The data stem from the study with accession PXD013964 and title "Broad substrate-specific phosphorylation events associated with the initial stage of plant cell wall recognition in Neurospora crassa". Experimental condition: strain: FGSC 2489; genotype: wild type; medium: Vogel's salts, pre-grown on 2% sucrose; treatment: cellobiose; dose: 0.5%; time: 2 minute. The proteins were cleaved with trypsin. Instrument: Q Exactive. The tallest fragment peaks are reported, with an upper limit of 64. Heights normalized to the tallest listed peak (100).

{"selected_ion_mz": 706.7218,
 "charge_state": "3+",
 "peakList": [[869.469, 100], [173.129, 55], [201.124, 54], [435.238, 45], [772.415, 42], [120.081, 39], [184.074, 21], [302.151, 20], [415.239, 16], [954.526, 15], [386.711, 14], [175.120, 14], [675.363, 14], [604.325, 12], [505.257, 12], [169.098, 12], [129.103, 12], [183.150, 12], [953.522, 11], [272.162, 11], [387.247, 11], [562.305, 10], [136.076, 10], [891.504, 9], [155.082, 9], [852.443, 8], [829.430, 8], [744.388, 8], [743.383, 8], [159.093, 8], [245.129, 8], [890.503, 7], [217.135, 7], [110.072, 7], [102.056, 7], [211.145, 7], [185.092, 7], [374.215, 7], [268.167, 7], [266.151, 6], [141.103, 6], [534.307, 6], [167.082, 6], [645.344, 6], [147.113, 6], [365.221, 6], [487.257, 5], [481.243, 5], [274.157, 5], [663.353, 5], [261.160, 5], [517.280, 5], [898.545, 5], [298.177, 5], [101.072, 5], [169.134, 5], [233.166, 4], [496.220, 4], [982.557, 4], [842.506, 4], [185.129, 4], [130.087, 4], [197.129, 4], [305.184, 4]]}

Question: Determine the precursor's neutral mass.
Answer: 2117.144 Da. Working: subtract the proton mass 1.00728 from the m/z, then multiply by 3.

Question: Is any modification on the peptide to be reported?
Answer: No.

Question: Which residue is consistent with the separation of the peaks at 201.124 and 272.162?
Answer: Difference 71.038, in line with alanine (A) (residue mass 71.037).

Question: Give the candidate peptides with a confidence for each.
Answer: SLAPGFIFTTTLPPAVMAGAR (confidence 0.99)

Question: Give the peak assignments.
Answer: 869.47 y9; 173.13 a2; 201.12 b2; 435.24 y9^2+; 772.42 y8; 120.08 Imm-F; 302.15 int. PGF; 386.71 y8^2+; 175.12 y1; 675.36 y7; 604.33 y6; 505.26 y5; 169.10 int. AP; 183.15 int. LP-CO; 272.16 b3; 562.31 int. PGFIF; 155.08 int. PG; 852.44 y9-NH3; 211.15 int. LP; 374.22 y4; 268.17 int. PAV; 266.15 int. PPA; 141.10 int. AP-CO; 365.22 int. PPAV; 663.35 int. PGFIFT; 261.16 int. FI; 233.17 int. FI-CO; 982.56 y10; 185.13 int. LA

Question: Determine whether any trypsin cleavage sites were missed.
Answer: No, none.